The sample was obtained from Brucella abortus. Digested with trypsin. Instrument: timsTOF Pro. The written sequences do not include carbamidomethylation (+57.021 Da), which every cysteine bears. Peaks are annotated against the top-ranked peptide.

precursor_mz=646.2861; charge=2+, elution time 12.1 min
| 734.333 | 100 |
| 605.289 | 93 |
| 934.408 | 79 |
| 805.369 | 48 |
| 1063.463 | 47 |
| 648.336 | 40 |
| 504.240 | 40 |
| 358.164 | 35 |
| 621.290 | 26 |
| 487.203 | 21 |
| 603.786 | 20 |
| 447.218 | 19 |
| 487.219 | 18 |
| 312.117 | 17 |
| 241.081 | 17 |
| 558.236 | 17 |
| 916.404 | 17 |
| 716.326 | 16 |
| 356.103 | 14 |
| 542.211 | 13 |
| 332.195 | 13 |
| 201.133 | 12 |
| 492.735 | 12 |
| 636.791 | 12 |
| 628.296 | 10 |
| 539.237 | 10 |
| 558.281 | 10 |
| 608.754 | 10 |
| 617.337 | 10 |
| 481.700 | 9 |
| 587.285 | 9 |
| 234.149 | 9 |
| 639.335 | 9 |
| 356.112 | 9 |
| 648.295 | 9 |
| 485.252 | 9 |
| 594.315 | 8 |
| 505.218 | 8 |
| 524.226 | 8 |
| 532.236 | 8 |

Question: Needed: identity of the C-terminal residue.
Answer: Lysine, i.e. K.

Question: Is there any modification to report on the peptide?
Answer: No modifications to list.

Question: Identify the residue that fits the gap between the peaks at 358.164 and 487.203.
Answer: Taking the difference yields 129.039, in agreement with glutamate (E), residue mass 129.043.

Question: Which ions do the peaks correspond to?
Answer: 332.195 (y3 +QGK) | 447.218 (y4 +D) | 504.240 (y5 +G) | 605.289 (y6 +T) | 734.333 (y7 +E) | 805.369 (y8 +A) | 934.408 (y9 +E) | 1063.463 (y10 +E) | 532.236 (y10^2+) | 358.164 (b3 +DIE) | 487.203 (b4 +E) | 558.236 (b5 +A) | 487.219 (y5-NH3) | 587.285 (y6-H2O) | 716.326 (y7-H2O) | 916.404 (y9-H2O)

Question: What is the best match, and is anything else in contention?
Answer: DIEEAETGDQGK
Conf.: 0.99